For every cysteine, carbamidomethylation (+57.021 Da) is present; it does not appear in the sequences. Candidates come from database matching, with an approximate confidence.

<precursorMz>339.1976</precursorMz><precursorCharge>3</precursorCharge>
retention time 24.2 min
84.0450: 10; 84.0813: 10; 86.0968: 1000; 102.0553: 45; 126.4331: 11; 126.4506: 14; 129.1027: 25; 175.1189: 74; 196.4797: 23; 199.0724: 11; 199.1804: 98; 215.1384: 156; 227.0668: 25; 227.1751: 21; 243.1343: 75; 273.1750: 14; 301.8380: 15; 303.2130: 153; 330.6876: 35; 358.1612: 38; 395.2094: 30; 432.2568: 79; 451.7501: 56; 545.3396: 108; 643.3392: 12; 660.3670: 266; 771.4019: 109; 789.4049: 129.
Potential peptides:
* LLEDLEKR, probability 99%
Modifications: none
Chemical formula: C44H78N12O15
Calculated monoisotopic mass: 1014.5710 Da
Precursor error: +0.0 ppm
Explained intensity: 95%
Bonds covered: 7 of 7
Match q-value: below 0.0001
From protein: Guided entry of tail-anchored proteins 1 (GET1, A0A8S8ZAA1)
Protein's organism: Sordaria macrospora
Precursor neutral mass: 1014.571 Da
Order taken from the database: none
Fragment assignments: 84.0450 -> immonium E-H2O, 84.0813 -> immonium K-NH3, 86.0968 -> immonium L/I, 102.0553 -> immonium E, 175.1189 -> y1, 199.1804 -> a2, 215.1384 -> internal LE-CO, 227.1751 -> b2, 243.1343 -> internal LE, 273.1750 -> y4++, 303.2130 -> y2, 330.6876 -> y5++, 358.1612 -> internal LED, 395.2094 -> y6++, 432.2568 -> y3, 451.7501 -> y7++, 545.3396 -> y4, 643.3392 -> y5-NH3, 660.3670 -> y5, 771.4019 -> y6-H2O, 789.4049 -> y6

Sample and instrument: The specimen is from Sordaria macrospora. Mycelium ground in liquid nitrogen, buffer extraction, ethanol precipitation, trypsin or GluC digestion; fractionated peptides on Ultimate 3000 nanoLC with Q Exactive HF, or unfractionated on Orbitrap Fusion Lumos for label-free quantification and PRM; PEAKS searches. Sample details: strain: R19027 (wild type); genotype: wild type; genome: PRJNA391581; material: mycelium; time: 7 days; medium: BMM liquid medium; method: trypsin digestion, pH 8. Cleaved with trypsin.